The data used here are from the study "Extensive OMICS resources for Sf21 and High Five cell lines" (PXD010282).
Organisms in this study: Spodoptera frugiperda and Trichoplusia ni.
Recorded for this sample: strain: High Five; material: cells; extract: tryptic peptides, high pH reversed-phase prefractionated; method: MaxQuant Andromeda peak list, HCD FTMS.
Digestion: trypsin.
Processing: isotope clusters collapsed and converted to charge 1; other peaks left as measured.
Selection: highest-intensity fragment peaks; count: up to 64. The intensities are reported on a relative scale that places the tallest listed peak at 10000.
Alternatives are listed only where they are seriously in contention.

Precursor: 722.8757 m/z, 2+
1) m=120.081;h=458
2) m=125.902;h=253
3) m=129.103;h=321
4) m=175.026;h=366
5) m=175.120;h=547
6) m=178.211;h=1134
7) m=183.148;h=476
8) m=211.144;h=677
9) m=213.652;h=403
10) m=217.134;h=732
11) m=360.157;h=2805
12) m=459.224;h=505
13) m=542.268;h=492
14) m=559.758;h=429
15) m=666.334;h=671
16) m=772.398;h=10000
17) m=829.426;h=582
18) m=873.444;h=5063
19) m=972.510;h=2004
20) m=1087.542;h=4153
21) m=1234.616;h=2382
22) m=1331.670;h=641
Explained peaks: {"y(1)+": 175.12, "y(7)+": 772.40, "y(8)+": 873.44, "y(9)+": 972.51, "y(10)+": 1087.54, "y(11)+": 1234.62, "y(12)+": 1331.67, "y(12)++": 666.33, "b(2)+": 211.14, "a(2)+": 183.15, "internal PFN(deam)": 360.16, "internal PFN(deam)V": 459.22, "F immonium": 120.08}
Candidate: IPFN(deam)VTPGSEQVR 99%
Molecular formula: C64H101N17O21 | Calculated monoisotopic mass: 1443.7358 Da | Precursor mass error: +0.7 ppm | Matched intensity: 87% | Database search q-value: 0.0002 | Source protein: Aconitate hydratase, mitochondrial (LOC113494725, A0A7E5VL02) | Protein positions: 418-430 | Species: Trichoplusia ni | Neutral mass: 1443.737 Da